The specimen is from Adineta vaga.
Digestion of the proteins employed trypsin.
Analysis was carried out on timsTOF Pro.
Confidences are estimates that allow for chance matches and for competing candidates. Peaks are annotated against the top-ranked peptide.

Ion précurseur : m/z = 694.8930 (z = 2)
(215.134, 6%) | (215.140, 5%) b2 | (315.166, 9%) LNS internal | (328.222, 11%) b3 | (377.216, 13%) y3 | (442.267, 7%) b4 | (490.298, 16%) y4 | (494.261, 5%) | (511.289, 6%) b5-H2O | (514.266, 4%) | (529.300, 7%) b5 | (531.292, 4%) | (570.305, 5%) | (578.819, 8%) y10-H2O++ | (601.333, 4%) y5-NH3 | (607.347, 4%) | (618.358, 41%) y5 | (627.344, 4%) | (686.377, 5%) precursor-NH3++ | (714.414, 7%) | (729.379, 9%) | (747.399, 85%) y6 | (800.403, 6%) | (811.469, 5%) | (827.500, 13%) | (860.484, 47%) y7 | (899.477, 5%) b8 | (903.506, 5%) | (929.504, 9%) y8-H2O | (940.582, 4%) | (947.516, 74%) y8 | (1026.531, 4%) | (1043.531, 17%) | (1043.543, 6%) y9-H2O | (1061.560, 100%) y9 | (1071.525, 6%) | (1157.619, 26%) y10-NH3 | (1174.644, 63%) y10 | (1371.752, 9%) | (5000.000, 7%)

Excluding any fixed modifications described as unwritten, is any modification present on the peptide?
No modifications to list.

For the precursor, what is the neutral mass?
From (m/z − 1.00728) × 2 we get 1387.771 Da.

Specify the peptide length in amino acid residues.
It contains 12 residues.

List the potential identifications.
TLLNSLEQLTTR
Confidence in the match: near certain

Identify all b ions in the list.
b2, b3, b4, b5 and b8.